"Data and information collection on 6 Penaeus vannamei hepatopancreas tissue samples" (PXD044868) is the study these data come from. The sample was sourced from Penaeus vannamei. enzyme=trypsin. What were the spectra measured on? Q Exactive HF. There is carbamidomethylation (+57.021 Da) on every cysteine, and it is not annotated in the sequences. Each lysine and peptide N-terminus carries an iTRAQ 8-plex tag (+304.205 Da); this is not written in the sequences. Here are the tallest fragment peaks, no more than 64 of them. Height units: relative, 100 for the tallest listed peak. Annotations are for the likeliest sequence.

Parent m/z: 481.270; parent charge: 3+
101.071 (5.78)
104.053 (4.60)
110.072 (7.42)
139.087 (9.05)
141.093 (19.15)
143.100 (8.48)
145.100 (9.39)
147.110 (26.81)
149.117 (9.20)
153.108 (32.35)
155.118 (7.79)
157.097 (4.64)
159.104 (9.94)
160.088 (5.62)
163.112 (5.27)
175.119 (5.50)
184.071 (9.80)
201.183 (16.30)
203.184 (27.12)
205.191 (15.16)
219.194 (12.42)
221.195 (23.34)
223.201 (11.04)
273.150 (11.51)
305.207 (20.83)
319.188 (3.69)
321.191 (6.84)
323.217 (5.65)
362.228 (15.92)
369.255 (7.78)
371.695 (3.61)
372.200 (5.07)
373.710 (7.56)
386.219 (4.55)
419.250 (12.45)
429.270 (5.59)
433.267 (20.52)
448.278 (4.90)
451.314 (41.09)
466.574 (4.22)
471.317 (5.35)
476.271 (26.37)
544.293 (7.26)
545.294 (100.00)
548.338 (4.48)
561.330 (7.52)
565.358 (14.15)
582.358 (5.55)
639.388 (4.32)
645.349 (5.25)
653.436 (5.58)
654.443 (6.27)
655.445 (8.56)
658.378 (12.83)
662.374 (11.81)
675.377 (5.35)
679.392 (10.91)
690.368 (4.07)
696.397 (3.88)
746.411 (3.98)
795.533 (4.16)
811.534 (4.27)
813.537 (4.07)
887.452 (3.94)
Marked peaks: Imm-Q at 101.07, Imm-M at 104.05, b1 at 433.27, y1 at 451.31, b2-NH3 at 544.29, b2 at 561.33, y2 at 582.36, b3 at 675.38, y3 at 696.40, b4 at 746.41
Suggested sequence: QQNANMK
Certainty: strong
PTMs: only the fixed ones
Intensity explained: 14%
Bond coverage: 6 of 6
Residues whose order the peaks leave open: none